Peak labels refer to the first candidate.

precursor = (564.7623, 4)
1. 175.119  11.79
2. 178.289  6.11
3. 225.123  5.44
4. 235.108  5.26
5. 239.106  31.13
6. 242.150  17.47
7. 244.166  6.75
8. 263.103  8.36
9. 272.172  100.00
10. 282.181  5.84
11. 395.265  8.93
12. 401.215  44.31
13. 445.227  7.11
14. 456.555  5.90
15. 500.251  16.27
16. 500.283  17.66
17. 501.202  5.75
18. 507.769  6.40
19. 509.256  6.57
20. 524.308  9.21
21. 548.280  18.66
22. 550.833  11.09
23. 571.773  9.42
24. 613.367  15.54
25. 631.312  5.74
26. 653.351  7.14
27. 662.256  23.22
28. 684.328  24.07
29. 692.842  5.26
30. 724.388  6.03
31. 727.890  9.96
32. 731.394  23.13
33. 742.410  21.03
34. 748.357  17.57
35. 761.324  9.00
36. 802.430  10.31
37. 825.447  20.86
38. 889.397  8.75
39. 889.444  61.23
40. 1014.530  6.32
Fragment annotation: y_1 175.119, a_2 235.108, b_2 263.103, y_2 272.172, b_12+++ 456.555, b_10++ 571.773, y_5 662.256, b_12++ 684.328, b_13++ 748.357, y_6 761.324
Suggested sequence: FDAEAHFRPAPQQVC[+57.0215]DDPR (confidence 0.90)
Modifications: carbamidomethylation on C15
Elemental formula: C97H142N30O31S
Error: +1.0 ppm
Cleavages seen: 7 of 18
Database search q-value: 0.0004
Species: Escherichia coli
Measured neutral mass: 2255.020 Da
Residues the ladder does not order: F1-D2, A3-A10, P11-Q12, C15-D17

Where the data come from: Source organism: Escherichia coli. Anti-FLAG pulldown with TEV elution; sulfo-SDA crosslinking (50-1000 µM) with UV stimulation at 365 nm; LysC/trypsin digestion; Superdex peptide SEC fractionation; nanoLC on 50 cm EASY-Spray C18; Orbitrap Fusion Lumos DDA with HCD; xiSEARCH. Sample conditions: run type: fraction series; strain: K12; material: affinity pull-down eluate from cell lysate; genotype: SPA-tagged nusG; treatment: anti-FLAG pull-down, bait NusG; extract: sulfo-SDA crosslinked tryptic peptides, peptide size exclusion fraction; fraction: SEC fraction 10. The digestion used trypsin. Mass spectrometer used: Orbitrap Fusion Lumos.